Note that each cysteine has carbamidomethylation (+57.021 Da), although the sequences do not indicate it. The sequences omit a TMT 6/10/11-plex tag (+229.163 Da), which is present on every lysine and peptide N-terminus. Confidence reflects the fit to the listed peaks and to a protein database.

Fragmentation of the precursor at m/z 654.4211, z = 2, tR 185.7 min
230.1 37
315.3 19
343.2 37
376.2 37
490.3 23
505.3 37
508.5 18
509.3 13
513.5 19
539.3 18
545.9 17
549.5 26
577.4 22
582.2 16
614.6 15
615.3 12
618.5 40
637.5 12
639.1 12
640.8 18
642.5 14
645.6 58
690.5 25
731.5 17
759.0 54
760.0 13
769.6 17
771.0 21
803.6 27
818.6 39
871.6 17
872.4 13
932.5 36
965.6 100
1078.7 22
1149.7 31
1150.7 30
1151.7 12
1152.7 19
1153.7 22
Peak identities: a1 (315.3); b1 (343.2); y1 (376.2); b2 (490.3); y2 (505.3); a3 (549.5); b3 (577.4); y3 (618.5); prec-H2O^2 (645.6); b4 (690.5); y4 (731.5); b5 (803.6); y5 (818.6); b6 (932.5); y6 (965.6)
Candidates, best first:
1) IFSLLEK (0.99)
Formula: C57[13C]8H108N10[15N]2O15
Precursor error: +0.8 ppm
Bonds covered: 6 of 6
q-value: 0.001
Source protein: WD repeat-containing protein 19 (WDR19, Q8NEZ3)
Protein positions: 4-10
Taxon: Homo sapiens
Observed mass: 1306.828 Da

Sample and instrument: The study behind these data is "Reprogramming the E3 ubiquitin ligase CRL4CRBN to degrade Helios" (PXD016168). Organism(s): Homo sapiens. Conditions of this sample: run type: fraction series; strain: Jurkat; material: cells; health: T-cell acute lymphoblastic leukemia cell line; time: 4 hours; tmt channels: vehicle (DMSO) x3, ALV1 1 µM, ALV2 1 µM; fraction: 2. Protease used: trypsin. Note that the data were acquired on Orbitrap Fusion Lumos with CID fragmentation. MS2 resolution: low (0.5 m/z tolerance).